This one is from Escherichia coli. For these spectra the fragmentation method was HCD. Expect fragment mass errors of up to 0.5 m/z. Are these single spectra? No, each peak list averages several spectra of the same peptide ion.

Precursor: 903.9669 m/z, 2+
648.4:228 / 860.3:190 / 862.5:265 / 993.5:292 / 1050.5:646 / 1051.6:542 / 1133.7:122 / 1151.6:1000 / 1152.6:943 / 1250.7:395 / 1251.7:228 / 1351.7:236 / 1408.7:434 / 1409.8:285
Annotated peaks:
y11 1151.6
y10 1050.5
y10 iso1 1051.6
y14 1408.7
y12 1250.7
y9 993.5
y14 iso1 1409.8
y8 862.5
y13 1351.7
y6 648.4
y12 iso1 1251.7
Rank 1: GLEVGTVTGMTLGTLSDR
Certainty: probable
Molecular formula: C75H131N21O28S; Theoretical neutral mass: 1805.9193 Da; Intensity explained: 78%; Backbone bonds with an ion: 8 of 17; Protein's organism: Escherichia coli